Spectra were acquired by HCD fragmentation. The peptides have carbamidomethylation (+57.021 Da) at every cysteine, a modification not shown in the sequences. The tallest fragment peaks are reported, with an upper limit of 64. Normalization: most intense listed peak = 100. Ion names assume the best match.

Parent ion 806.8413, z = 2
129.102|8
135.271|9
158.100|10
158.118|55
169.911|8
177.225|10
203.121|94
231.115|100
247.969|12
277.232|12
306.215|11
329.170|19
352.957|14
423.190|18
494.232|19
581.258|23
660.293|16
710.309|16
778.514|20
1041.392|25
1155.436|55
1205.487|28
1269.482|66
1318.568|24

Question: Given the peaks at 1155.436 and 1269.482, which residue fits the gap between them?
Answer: Measured gap 114.046 versus residue mass 114.043: a match to asparagine (N).

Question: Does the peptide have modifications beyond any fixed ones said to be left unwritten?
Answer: Yes, the peptide bears oxidation on M13.

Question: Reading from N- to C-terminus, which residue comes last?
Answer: It is lysine (K).

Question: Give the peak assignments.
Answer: 423.190 is y3 +EM[Oxidation]K | 494.232 is y4 +A | 581.258 is y5 +S | 710.309 is y6 +E | 1041.392 is y9 +DDT | 1155.436 is y10 +N | 1269.482 is y11 +N | 231.115 is b2 +MV | 129.102 is y1-H2O | 1205.487 is y11-CH4SO | 1318.568 is y12-CH4SO | 203.121 is a2

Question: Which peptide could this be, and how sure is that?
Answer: {"MVINNDDTESAEM[Oxidation]K": "secure, 99%"}